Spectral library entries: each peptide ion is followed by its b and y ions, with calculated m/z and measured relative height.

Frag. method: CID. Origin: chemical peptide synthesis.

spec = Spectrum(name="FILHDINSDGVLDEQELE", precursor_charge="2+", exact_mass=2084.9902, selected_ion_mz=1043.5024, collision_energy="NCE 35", mz=[374.244, 390.187, 511.303, 518.246, 528.261, 626.330, 647.288, 720.362, 739.414, 762.315, 848.912, 853.457, 856.884, 875.399, 913.426, 913.434, 940.489, 969.968, 969.976, 974.468, 1031.489, 1055.516, 1112.537, 1146.516, 1211.605, 1233.548, 1324.690, 1347.591, 1439.717, 1460.675, 1568.759, 1575.702, 1696.818, 1712.761, 1825.845, 1825.860], intensity=[361, 226, 376, 1898, 129, 696, 482, 448, 2930, 1201, 2084, 2585, 839, 3931, 10000, 10000, 2595, 7373, 7373, 1088, 1061, 3037, 1175, 1100, 6426, 1678, 5928, 1926, 3030, 173, 1997, 546, 1024, 404, 305, 305], assignment=["b3", "y3", "b4", "y4", "b9++", "b5", "y5", "b13++", "b6", "y6", "b15++", "b7", "y15++", "y7", "y16++", "b16++", "b8", "y17++", "b17++", "y8", "y9", "b9", "b10", "y10", "b11", "y11", "b12", "y12", "b13", "y13", "b14", "y14", "b15", "y15", "y16", "b16"])

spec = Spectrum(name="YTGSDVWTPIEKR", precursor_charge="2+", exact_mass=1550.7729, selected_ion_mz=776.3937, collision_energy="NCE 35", mz=[265.118, 303.214, 322.140, 372.224, 409.172, 432.257, 465.264, 514.798, 524.199, 545.341, 572.311, 615.828, 623.267, 642.393, 644.338, 689.338, 694.862, 743.441, 809.346, 910.394, 929.520, 1007.447, 1028.589, 1120.531, 1143.616, 1230.648, 1249.573, 1287.669, 1377.668, 1388.717], intensity=[282, 1310, 80, 39, 125, 654, 255, 428, 1237, 417, 1161, 309, 887, 7842, 3499, 585, 1334, 6572, 685, 970, 10000, 38, 3027, 177, 1098, 140, 641, 899, 348, 40], assignment=["b2", "y2", "b3", "y6++", "b4", "y3", "y7++", "y8++", "b5", "y4", "y9++", "y10++", "b6", "y5", "y11++", "b12++", "y12++", "y6", "b7", "b8", "y7", "b9", "y8", "b10", "y9", "y10", "b11", "y11", "b12", "y12"])

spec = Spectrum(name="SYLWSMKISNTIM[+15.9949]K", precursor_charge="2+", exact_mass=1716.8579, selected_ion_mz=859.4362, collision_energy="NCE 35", mz=[251.103, 294.148, 364.187, 407.232, 448.720, 475.771, 505.262, 508.280, 541.291, 550.266, 584.807, 605.800, 622.323, 637.298, 656.324, 677.846, 709.355, 712.866, 734.389, 768.339, 786.383, 815.920, 822.439, 896.433, 950.534, 1009.518, 1081.574, 1096.550, 1168.606, 1210.593, 1311.640, 1354.686, 1424.724, 1467.770, 1571.760], intensity=[1072, 2285, 3201, 788, 136, 323, 966, 1930, 734, 3250, 504, 875, 2017, 2239, 1143, 8696, 8608, 1049, 7139, 3113, 2141, 3250, 9551, 1122, 6387, 7573, 4387, 2822, 10000, 1843, 915, 2578, 2487, 385, 734], assignment=["b2", "y2", "b3", "y3", "b7++", "y8++", "b8++", "y4", "y9++", "b4", "y10++", "b10++", "y5", "b5", "b11++", "y11++", "y6", "b12++", "y12++", "b6", "b13++", "y13++", "y7", "b7", "y8", "b8", "y9", "b9", "y10", "b10", "b11", "y11", "b12", "y12", "b13"])

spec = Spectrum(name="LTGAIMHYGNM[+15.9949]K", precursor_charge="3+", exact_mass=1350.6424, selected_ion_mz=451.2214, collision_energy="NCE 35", mz=[147.113, 147.578, 204.599, 215.139, 233.110, 272.160, 294.148, 314.642, 343.198, 362.694, 383.171, 408.191, 444.226, 448.691, 456.282, 465.213, 529.758, 540.752, 569.263, 587.322, 603.276, 619.786, 628.276, 724.381, 765.335, 896.375, 1009.459, 1058.509, 1080.496], intensity=[73, 73, 10, 3286, 29, 51, 50, 61, 342, 169, 351, 154, 8, 15, 103, 308, 77, 378, 677, 174, 249, 10000, 675, 37, 209, 94, 22, 1, 2], assignment=["y1", "y2++", "y3++", "b2", "y4++", "b3", "y2", "y5++", "b4", "b7++", "y6++", "y3", "b8++", "y7++", "b5", "y4", "b10++", "y9++", "y10++", "b6", "b11++", "y11++", "y5", "b7", "y6", "y7", "y8", "b10", "y9"])

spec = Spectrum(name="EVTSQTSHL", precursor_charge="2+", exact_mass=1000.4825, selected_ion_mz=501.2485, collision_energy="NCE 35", mz=[229.118, 229.124, 269.161, 293.153, 330.166, 336.669, 356.193, 387.193, 435.701, 436.727, 457.241, 545.257, 585.299, 646.304, 672.331, 733.336, 773.379, 870.395, 872.447], intensity=[1267, 1267, 1461, 168, 311, 609, 3464, 7837, 495, 202, 10000, 360, 3540, 198, 4980, 202, 5508, 87, 21], assignment=["b2", "y4++", "y2", "y5++", "b3", "y6++", "y3", "y7++", "b8++", "y8++", "y4", "b5", "y5", "b6", "y6", "b7", "y7", "b8", "y8"])

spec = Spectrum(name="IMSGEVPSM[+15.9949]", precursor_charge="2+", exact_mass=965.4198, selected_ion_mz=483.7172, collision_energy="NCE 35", mz=[166.053, 245.132, 253.085, 332.164, 350.138, 389.185, 449.206, 518.228, 578.249, 617.296, 635.271, 714.349, 722.303, 801.381, 853.343], intensity=[3955, 1007, 1720, 311, 10000, 631, 8096, 8472, 404, 8584, 286, 1514, 865, 4302, 137], assignment=["y1", "b2", "y2", "b3", "y3", "b4", "y4", "b5", "y5", "b6", "y6", "b7", "y7", "b8", "y8"])

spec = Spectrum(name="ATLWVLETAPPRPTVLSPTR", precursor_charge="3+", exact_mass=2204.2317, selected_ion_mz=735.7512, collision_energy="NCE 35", mz=[286.176, 287.171, 373.219, 435.756, 460.251, 472.255, 513.806, 562.333, 571.324, 573.336, 610.859, 646.378, 668.375, 684.408, 696.902, 761.423, 767.425, 773.452, 813.451, 816.959, 817.965, 867.499, 870.504, 873.501, 914.498, 960.539, 965.543, 985.535, 1017.081, 1067.605, 1082.588, 1123.658, 1291.748, 1335.742, 1392.796], intensity=[4, 3, 14, 11, 32, 110, 24, 106, 142, 32, 10000, 666, 98, 117, 334, 316, 10, 27, 125, 26, 599, 502, 82, 31, 187, 374, 20, 1230, 68, 7, 32, 4, 6, 6, 2], assignment=["b3", "y5++", "y3", "y8++", "y4", "b4", "y9++", "y10++", "b5", "y5", "y11++", "y12++", "b12++", "b6", "y13++", "y14++", "b14++", "y7", "b7", "b15++", "y15++", "y16++", "y8", "b16++", "b8", "y17++", "b18++", "b9", "y18++", "y19++", "b10", "y10", "y12", "b12", "y13"])

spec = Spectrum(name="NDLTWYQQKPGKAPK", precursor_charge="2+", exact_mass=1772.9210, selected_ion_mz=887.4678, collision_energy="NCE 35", mz=[244.166, 315.203, 343.161, 363.237, 427.266, 443.298, 444.209, 491.296, 500.319, 572.827, 589.285, 597.372, 630.288, 637.812, 665.867, 666.323, 716.391, 725.467, 730.370, 765.889, 772.933, 793.352, 814.415, 830.446, 853.525, 921.410, 981.584, 1049.469, 1144.647, 1177.564, 1274.616, 1330.727, 1331.638, 1431.774, 1459.733, 1530.770, 1544.858, 1627.823], intensity=[27, 1461, 1094, 11, 567, 269, 901, 97, 629, 385, 116, 8525, 793, 175, 1714, 868, 2489, 3103, 493, 1829, 10000, 1063, 1149, 1667, 1908, 611, 2483, 1144, 6001, 1653, 176, 2842, 1510, 1415, 2374, 2642, 83, 48], assignment=["y2", "y3", "b3", "y7++", "y8++", "y4", "b4", "y9++", "y5", "y10++", "b9++", "y6", "b5", "b10++", "y11++", "b11++", "y12++", "y7", "b12++", "b13++", "y13++", "b6", "b14++", "y14++", "y8", "b7", "y9", "b8", "y10", "b9", "b10", "y11", "b11", "y12", "b12", "b13", "y13", "b14"])

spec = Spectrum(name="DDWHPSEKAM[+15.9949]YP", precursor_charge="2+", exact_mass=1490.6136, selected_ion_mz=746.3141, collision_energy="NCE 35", mz=[231.061, 279.134, 417.140, 421.192, 426.169, 434.167, 469.718, 497.206, 498.215, 538.247, 554.199, 607.251, 625.301, 631.287, 651.252, 688.782, 688.801, 738.284, 754.344, 841.376, 867.327, 938.429, 995.422, 1066.459, 1075.488, 1213.494, 1261.567, 1376.558, 1376.594], intensity=[34, 702, 198, 98, 141, 35, 130, 197, 103, 1046, 4612, 1154, 554, 2986, 315, 10000, 10000, 811, 152, 398, 1503, 8101, 541, 299, 343, 1460, 30, 291, 291], assignment=["b2", "y2", "b3", "y7++", "y3", "b7++", "y8++", "y4", "b8++", "y9++", "b4", "b10++", "y5", "y10++", "b5", "b11++", "y11++", "b6", "y6", "y7", "b7", "y8", "b8", "b9", "y9", "b10", "y10", "b11", "y11"])

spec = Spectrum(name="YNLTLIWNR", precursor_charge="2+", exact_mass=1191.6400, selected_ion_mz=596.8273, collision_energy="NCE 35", mz=[175.119, 278.114, 289.162, 294.666, 351.208, 391.198, 401.732, 458.274, 475.241, 492.245, 515.296, 588.325, 605.329, 701.409, 718.413, 802.457, 904.493, 915.541, 1018.536, 1029.584], intensity=[76, 2610, 740, 29, 22, 1215, 32, 326, 5664, 1006, 53, 10000, 889, 4648, 1495, 4153, 360, 2700, 153, 144], assignment=["y1", "b2", "y2", "y4++", "y5++", "b3", "y6++", "y7++", "y3", "b4", "y8++", "y4", "b5", "y5", "b6", "y6", "b7", "y7", "b8", "y8"])